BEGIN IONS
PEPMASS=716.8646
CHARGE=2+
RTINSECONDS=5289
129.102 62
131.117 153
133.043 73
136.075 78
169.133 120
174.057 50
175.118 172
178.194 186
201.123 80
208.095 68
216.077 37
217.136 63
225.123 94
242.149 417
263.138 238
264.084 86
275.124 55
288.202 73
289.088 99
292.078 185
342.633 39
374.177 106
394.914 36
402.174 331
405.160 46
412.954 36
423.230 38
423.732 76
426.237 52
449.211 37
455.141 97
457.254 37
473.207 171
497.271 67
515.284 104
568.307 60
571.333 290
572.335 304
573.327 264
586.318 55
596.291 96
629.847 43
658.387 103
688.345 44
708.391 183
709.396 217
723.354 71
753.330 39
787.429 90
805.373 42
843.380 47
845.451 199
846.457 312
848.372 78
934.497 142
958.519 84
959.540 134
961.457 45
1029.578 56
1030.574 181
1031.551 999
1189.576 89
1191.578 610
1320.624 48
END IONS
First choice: LQC[+57.0215]PFEQELLR
P(correct): 99%
Formula: C63H101N17O19S; Mass error: -2.4 ppm; Cleavages seen: 7 of 10; Taxon: Homo sapiens; Measured neutral mass: 1431.715 Da; Order not fixed by the main ion series: L1-Q2, Q7-L9
Matched peaks:
- 175.118: y1 +R
- 288.202: y2 +L
- 658.387: y5 +QEL
- 787.429: y6 +E
- 934.497: y7 +F
- 1031.551: y8 +P
- 1191.578: y9 +C[+57.0215]
- 596.291: y9(2+)
- 242.149: b2 +LQ
- 225.123: b2-NH3
- 405.160: int C[+57.0215]PF
- 133.043: immonium C(cam)

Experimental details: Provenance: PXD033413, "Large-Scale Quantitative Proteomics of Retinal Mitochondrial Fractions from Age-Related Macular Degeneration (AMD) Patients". The sample originates from Homo sapiens. Recorded for this sample: material: retinal pigment epithelium, organelle-enriched fraction; clinical group: no AMD (Minnesota Grading System stage 1). Protease used: trypsin. The instrument in this experiment was Orbitrap Fusion Lumos.